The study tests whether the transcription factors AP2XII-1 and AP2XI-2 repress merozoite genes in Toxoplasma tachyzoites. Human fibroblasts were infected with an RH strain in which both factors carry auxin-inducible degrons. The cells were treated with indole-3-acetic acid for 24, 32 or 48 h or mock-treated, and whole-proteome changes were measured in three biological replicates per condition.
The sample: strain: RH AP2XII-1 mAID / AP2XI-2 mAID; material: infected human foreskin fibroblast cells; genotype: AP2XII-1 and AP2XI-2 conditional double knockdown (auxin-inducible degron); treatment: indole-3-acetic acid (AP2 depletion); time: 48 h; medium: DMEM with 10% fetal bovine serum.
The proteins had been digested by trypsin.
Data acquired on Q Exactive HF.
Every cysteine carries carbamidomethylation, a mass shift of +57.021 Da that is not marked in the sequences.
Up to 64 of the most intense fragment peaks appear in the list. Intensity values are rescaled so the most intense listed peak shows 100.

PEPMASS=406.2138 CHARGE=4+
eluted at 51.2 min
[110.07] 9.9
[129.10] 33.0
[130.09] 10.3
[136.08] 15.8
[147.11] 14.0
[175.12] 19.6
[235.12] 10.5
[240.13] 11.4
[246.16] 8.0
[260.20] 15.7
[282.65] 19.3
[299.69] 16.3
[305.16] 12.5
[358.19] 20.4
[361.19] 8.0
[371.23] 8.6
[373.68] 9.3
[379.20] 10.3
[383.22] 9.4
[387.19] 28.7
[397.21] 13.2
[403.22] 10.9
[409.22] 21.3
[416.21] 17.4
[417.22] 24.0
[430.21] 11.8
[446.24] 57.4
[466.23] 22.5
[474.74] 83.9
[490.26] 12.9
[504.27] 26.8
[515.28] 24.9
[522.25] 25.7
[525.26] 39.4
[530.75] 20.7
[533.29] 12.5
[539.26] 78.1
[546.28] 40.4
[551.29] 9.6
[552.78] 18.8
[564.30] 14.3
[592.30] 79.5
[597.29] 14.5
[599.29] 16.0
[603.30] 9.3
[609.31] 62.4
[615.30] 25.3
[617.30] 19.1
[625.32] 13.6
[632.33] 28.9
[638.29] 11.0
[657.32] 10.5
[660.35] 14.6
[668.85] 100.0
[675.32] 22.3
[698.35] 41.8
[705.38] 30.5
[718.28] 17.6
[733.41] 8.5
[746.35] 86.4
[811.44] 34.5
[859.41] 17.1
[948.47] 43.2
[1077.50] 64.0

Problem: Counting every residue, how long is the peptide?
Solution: It contains 14 residues.

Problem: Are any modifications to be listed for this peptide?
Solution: None.

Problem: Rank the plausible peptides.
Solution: EGVSNRPHLQDELK (very high, 99%)

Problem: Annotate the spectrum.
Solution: immonium H = 110.07, y1-H2O = 129.10, y1-NH3 = 130.09, y1 = 147.11, y2 = 260.20, int. SNR = 358.19, y3-H2O = 371.23, y10+++ = 417.22, b8-H2O++ = 430.21, y11+++ = 446.24, y4 = 504.27, y5-NH3 = 615.30, b11++ = 617.30, y5 = 632.33, y11++ = 668.85, b8-H2O = 859.41

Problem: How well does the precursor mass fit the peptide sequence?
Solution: +2.5 ppm, based on a calculated m/z of 406.2128.

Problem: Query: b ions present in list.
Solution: b11.

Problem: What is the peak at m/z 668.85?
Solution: The peak at m/z 668.85 is y11++: the last 11 residues (SNRPHLQDELK), charge 2+.